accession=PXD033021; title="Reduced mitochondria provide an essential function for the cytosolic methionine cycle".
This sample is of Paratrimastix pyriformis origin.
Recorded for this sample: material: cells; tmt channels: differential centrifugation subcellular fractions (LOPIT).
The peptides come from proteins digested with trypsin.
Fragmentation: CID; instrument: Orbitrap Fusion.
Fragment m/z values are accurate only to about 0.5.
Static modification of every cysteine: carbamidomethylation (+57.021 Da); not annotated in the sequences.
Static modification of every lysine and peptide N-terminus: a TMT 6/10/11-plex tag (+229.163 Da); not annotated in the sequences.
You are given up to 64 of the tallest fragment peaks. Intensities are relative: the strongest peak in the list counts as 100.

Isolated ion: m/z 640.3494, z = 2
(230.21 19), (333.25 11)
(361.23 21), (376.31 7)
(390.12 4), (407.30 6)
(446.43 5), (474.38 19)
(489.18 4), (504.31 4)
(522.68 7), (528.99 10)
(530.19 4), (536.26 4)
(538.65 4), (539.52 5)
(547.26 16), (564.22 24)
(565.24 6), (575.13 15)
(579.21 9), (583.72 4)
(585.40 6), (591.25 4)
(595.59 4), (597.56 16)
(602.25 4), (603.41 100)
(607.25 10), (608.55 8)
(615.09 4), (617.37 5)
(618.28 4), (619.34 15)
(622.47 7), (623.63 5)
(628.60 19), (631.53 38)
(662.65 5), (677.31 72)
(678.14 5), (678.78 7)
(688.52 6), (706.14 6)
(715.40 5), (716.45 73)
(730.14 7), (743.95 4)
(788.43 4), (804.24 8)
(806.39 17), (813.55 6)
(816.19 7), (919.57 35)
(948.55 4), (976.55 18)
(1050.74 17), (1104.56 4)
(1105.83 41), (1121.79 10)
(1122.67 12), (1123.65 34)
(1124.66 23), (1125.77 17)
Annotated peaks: 603.41 (b(3)), 716.45 (b(4)), 677.31 (y(5)), 1105.83 (b(7)), 631.53 (parent-H2O(2+)), 919.57 (y(7)), 564.22 (y(4)), 361.23 (b(1)), 474.38 (b(2)), 976.55 (b(6)), 806.39 (y(6)), 547.26 (y(4)-NH3), 575.13 (a(3)), 333.25 (a(1)), 813.55 (b(5)), 565.24 (y(4) isotope), 585.40 (b(3)-H2O), 688.52 (a(4)), 446.43 (a(2)), 678.14 (y(5) isotope), 948.55 (a(6)), 788.43 (y(6)-H2O)
Peptide call: MLELPYER, 0.99
Modifications: only the fixed ones | Chemical formula: C55[13C]4H95N12[15N]O16S | Theoretical neutral mass: 1278.6845 Da | Error: -0.2 ppm | Bonds covered: 7 of 7 | Protein's organism: Paratrimastix pyriformis | Observed mass: 1278.684 Da | Residues the ladder does not order: none